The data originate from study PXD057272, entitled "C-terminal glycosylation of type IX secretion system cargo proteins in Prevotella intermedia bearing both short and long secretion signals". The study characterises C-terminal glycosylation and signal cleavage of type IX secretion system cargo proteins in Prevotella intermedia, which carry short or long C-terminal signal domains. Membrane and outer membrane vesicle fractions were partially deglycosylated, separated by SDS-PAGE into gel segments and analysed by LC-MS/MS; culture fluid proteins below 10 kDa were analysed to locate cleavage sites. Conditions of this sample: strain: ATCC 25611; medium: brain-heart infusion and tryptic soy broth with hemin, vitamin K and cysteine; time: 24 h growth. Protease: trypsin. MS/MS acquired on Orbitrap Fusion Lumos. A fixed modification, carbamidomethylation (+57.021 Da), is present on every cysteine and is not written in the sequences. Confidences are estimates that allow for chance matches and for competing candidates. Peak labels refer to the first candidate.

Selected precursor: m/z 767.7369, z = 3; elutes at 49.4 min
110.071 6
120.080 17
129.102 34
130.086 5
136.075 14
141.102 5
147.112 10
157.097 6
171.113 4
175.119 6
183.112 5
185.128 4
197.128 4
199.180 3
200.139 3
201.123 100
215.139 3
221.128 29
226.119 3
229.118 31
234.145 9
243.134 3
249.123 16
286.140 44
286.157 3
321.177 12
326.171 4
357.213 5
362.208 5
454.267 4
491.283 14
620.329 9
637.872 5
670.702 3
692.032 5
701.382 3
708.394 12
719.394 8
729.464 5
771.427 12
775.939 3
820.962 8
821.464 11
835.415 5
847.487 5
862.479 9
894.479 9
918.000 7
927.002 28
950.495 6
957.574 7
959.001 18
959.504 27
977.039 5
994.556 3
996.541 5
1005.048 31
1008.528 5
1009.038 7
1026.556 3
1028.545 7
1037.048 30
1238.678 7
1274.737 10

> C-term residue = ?
K = lysine.

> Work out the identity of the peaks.
y1+: 147.112
y2+: 234.145
y3+: 321.177
y5+: 491.283
y6+: 620.329
y7+: 719.394
y8+: 847.487
y9+: 994.556
y11+: 1238.678
y13++: 771.427
y14++: 820.962
y15++: 894.479
y16++: 959.001
y17++: 1008.528
y18++: 1037.048
b2+: 229.118
b3+: 286.140
y1-H2O+: 129.102
y1-NH3+: 130.086
y7-H2O+: 701.382
y15-CH4SO++: 862.479
y16-CH4SO++: 927.002
y16-NH3++: 950.495
y18-CH4SO++: 1005.048
a2+: 201.123
int. GV: 157.097
int. LG: 171.113
int. KVE: 357.213
F immonium: 120.080
y14++ isotope: 821.464
y16++ isotope: 959.504
y17++ isotope: 1009.038

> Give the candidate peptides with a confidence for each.
DLGVEM[+15.9949]VFRPFFKVEGLSSK
ID confidence: 99%
Also possible: none found

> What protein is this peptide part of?
Uroporphyrinogen-III synthase (CTM50_09195, A0A246EW07), residues 25 to 44; it is shared, with other genes numbering 3.

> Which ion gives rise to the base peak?
m/z 201.123 is a2+: the first 2 residues (DL), charge 1+, minus CO.

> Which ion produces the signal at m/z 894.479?
You are looking at y15++ at m/z 894.479, which corresponds to the last 15 residues (MVFRPFFKVEGLSSK), charge 2+.

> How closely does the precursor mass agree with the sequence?
Referenced to the computed m/z of 767.7364, the error is +0.6 ppm.